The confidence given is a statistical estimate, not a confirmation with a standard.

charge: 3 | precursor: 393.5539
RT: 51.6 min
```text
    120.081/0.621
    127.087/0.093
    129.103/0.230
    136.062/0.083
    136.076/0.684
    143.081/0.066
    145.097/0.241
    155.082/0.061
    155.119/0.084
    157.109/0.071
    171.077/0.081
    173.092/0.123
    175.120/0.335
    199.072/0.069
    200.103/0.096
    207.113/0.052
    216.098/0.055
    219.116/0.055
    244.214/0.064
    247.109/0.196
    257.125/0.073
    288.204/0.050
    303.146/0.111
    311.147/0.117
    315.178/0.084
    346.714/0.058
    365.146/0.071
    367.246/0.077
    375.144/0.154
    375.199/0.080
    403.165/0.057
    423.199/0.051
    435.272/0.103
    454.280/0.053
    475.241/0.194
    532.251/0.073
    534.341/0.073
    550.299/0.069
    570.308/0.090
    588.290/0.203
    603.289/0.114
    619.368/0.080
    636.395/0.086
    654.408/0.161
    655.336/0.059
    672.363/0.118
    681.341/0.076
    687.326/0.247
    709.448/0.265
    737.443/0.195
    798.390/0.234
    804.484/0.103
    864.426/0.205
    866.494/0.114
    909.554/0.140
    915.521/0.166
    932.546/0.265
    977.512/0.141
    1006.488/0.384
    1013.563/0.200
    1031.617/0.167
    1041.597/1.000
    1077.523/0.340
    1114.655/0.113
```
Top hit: M[+15.9949]VQNRVFLR, probability 99%
PTMs: oxidation on M1; Chemical formula: C51H87N17O13S; Precursor mass error: +0.7 ppm; Matched intensity: 22%; Protein match: Dedicator of cytokinesis protein 2 (DOCK2, Q92608); Position in protein: 994-1002; Species: Homo sapiens; Precursor neutral mass: 1177.640 Da; Order not fixed by the main ion series: N4-R5
Assignments:
m/z 175.120: y1
m/z 288.204: y2
m/z 435.272: y3
m/z 534.341: y4
m/z 804.484: y6
m/z 932.546: y7
m/z 1031.617: y8
m/z 247.109: b2
m/z 157.109: y1-H2O
m/z 915.521: y7-NH3
m/z 219.116: a2
m/z 120.081: imm. F

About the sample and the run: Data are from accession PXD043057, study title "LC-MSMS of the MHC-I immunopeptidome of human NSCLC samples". The sample material stems from Homo sapiens. Sample details: material: lung tumor tissue; clinical group: non-small cell lung carcinoma; extract: MHC class I immunoprecipitation (W6/32), eluted peptides. No protease was added before measurement. Tandem mass spectra were obtained on orbitrap.